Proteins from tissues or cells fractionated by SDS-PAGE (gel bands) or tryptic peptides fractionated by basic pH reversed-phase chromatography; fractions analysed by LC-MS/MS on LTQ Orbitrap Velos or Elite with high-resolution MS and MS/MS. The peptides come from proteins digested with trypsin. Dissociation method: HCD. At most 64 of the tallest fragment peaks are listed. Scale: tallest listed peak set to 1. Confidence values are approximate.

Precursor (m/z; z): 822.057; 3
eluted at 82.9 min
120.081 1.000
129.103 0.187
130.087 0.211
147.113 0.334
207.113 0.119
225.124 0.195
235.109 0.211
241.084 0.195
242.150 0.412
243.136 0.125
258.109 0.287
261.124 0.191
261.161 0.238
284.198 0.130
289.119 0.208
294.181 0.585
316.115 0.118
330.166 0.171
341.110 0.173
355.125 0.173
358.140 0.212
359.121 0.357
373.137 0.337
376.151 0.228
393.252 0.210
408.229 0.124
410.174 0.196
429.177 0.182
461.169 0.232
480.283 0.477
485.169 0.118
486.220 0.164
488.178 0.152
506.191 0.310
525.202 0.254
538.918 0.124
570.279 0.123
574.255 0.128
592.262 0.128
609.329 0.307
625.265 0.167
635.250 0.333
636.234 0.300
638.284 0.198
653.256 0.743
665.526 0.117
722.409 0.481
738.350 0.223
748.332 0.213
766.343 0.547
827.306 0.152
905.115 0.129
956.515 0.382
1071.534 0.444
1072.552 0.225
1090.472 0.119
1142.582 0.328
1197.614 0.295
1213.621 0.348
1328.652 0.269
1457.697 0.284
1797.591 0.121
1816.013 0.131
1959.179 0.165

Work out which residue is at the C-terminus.
Lysine, i.e. K.

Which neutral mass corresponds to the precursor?
Applying (m/z − 1.00728) × 3 yields 2463.149 Da.

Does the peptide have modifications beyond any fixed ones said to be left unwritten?
None to report.

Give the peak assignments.
147.113 → y1
294.181 → y2
393.252 → y3
480.283 → y4
609.329 → y5
722.409 → y6
956.515 → y8
1071.534 → y9
1142.582 → y10
1213.621 → y11
1328.652 → y12
1457.697 → y13
359.121 → b3
506.191 → b4
653.256 → b5
766.343 → b6
129.103 → y1-H2O
130.087 → y1-NH3
341.110 → b3-H2O
488.178 → b4-H2O
635.250 → b5-H2O
636.234 → b5-NH3
748.332 → b6-H2O
625.265 → a5
738.350 → a6
207.113 → SF-CO internal
225.124 → LE-H2O internal
235.109 → SF internal
242.150 → LQ internal
243.136 → LE internal
258.109 → QE internal
261.161 → FI internal
316.115 → EDA internal
330.166 → LES internal
355.125 → QED-H2O internal
373.137 → QED internal
408.229 → FFI internal
410.174 → DFF internal
486.220 → LQED internal
525.202 → DDFF internal
120.081 → F immonium

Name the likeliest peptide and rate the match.
- QDDFFILQEDAADSFLESVFK | firm

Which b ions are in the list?
b3, b4, b5 and b6.